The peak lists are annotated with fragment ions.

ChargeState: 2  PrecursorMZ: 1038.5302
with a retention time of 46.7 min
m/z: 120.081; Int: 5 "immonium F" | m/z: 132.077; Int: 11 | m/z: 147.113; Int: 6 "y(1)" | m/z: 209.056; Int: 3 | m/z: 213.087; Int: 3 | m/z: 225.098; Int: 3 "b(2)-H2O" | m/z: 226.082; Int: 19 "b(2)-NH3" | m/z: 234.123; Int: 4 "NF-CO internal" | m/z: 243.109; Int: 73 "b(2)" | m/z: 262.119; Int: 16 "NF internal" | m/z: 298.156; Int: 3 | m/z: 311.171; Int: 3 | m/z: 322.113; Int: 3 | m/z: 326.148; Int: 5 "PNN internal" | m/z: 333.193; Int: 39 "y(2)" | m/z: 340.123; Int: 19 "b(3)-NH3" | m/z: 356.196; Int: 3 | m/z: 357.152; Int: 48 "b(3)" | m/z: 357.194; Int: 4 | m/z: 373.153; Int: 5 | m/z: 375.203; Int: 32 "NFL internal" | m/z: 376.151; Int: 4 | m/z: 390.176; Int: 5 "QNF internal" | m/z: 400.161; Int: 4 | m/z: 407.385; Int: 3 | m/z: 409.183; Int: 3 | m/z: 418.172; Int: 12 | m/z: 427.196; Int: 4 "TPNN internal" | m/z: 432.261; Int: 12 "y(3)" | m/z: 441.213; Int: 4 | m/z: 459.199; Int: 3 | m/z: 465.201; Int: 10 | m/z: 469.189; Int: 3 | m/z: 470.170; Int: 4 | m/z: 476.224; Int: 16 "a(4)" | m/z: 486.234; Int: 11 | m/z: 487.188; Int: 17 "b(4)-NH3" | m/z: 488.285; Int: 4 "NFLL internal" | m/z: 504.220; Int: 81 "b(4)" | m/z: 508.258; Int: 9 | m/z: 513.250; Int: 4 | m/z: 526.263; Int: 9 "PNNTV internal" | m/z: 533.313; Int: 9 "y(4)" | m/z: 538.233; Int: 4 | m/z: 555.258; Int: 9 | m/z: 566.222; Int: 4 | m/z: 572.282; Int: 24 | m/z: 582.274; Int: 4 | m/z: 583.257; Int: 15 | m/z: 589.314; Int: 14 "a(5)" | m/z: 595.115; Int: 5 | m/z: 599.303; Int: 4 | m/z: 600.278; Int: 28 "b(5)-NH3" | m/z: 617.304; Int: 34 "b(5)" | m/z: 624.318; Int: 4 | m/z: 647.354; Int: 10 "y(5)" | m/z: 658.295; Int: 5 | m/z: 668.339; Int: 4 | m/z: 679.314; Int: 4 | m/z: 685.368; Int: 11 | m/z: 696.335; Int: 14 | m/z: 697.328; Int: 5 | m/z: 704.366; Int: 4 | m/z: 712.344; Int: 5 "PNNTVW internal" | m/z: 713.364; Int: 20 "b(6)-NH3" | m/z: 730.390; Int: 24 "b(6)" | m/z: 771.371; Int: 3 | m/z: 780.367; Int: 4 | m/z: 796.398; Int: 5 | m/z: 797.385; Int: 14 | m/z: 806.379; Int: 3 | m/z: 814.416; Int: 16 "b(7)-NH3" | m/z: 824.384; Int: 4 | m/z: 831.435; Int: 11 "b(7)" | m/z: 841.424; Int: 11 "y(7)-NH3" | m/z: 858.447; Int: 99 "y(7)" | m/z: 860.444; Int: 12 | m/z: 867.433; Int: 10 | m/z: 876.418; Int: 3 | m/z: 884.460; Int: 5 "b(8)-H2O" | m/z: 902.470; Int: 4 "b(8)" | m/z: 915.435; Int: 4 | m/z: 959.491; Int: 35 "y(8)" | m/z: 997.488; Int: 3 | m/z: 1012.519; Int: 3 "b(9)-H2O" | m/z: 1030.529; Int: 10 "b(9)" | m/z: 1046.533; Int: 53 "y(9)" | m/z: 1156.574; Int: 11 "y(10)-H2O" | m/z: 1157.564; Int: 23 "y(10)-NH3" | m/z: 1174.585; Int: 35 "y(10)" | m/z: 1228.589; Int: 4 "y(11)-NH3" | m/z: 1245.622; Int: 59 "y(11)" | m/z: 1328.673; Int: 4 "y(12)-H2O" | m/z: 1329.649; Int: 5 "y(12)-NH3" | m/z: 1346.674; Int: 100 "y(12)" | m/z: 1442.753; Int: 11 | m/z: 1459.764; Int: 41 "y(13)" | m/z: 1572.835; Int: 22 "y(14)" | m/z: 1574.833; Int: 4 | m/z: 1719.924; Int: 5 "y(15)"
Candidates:
- NQNFLLTAQSTPNNTVWK, probability 99%
Modifications: none; Formula: C92H142N26O29; Calculated monoisotopic mass: 2075.0436 Da; Precursor error: +1.1 ppm; Intensity explained: 78%; Cleavages seen: 15 of 17; Protein: NTF2-related export protein 2 (NXT2, Q9NPJ8); Protein's organism: Homo sapiens; Precursor neutral mass: 2075.046 Da

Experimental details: The sample under study is from Homo sapiens. Fragmentation technique: HCD.